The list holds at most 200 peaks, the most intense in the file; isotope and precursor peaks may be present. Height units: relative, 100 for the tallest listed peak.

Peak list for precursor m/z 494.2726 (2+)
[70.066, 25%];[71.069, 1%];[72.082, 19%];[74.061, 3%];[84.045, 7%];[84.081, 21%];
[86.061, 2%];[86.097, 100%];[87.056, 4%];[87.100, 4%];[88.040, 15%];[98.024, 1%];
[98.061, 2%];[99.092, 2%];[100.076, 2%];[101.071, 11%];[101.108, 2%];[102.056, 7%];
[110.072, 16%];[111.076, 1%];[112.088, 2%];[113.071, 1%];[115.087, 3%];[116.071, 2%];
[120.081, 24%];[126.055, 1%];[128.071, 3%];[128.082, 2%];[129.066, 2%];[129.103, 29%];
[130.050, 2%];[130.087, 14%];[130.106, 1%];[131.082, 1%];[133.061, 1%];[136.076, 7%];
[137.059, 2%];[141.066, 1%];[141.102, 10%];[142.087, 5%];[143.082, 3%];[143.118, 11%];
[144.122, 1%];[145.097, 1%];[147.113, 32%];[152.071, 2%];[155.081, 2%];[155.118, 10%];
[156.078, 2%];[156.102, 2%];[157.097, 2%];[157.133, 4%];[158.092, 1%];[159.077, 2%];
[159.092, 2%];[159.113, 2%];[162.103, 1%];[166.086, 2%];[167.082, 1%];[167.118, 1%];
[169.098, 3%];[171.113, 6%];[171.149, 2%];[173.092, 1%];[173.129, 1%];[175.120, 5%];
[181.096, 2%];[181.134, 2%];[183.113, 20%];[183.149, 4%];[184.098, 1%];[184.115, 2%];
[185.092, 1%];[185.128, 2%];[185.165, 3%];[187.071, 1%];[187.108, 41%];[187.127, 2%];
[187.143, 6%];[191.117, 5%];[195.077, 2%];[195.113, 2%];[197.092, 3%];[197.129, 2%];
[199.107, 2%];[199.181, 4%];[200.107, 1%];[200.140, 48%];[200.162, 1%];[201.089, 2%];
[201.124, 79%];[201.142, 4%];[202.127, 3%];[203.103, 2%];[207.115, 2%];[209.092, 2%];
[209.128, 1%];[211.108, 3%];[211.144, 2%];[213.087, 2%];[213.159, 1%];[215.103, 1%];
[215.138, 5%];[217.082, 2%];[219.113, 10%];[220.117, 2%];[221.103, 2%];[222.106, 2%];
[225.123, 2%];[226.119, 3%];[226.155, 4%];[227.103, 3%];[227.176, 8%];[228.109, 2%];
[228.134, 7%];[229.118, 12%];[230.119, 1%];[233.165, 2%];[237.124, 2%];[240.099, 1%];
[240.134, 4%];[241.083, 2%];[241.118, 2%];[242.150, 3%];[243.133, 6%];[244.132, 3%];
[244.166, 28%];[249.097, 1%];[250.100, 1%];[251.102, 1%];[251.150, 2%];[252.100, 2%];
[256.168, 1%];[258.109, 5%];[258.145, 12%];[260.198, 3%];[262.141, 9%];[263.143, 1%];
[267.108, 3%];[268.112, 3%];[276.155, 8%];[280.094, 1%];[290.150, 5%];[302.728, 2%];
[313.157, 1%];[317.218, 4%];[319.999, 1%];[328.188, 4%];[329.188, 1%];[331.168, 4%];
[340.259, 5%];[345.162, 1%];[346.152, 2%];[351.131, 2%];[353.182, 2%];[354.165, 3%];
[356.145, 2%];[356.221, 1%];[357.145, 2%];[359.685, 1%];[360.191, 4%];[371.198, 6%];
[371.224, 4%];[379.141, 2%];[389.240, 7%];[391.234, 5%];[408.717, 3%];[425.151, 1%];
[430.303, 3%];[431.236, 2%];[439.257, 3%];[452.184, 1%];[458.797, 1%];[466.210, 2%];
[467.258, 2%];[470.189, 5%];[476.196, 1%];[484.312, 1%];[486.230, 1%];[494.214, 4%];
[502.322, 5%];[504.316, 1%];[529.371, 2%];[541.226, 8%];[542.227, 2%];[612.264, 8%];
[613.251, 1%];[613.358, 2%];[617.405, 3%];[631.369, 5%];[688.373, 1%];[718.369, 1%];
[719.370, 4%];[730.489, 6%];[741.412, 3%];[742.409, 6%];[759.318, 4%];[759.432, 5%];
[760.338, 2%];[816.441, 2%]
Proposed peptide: DLQELLEK
Confidence: 99%
Molecular formula: C43H74N10O16
Error: +2.2 ppm
Matched intensity: 37%
Bonds covered: 6 of 7
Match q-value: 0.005
Protein: Fcf2 pre-rRNA processing C-terminal domain-containing protein (CELE_Y49F6B.2, Q9N4U1)
Position in protein: 82-89
Species: Caenorhabditis elegans
Neutral mass: 986.531 Da
Residues the ladder does not order: D1-L2
Labelled peaks:
ion	m/z
imm(E-18)	84.045
imm(K-17)	84.081
imm(L/I)	86.097
imm(L/I) iso1	87.100
a1	88.040
imm(Q)	101.071
imm(K)	101.108
imm(E)	102.056
y1-18	129.103
y1-17	130.087
y1-18 iso1	130.106
y1	147.113
a2	201.124
a2 iso1	202.127
b2-18	211.108
b2	229.118
b2 iso1	230.119
y2-18	258.145
y2	276.155
int(ELL)	356.221
y3-18	371.224
y3	389.240
y4-18	484.312
y4	502.322
y5-18	613.358
y5	631.369
y6-18	741.412
y6-17	742.409
y6	759.432

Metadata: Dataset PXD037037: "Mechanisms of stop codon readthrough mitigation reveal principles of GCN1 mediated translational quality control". The study covers Caenorhabditis elegans and Homo sapiens. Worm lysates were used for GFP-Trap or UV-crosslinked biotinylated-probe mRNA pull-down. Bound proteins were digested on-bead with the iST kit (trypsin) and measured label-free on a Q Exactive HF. Digest: trypsin. Data were collected with HCD fragmentation on Q Exactive HF.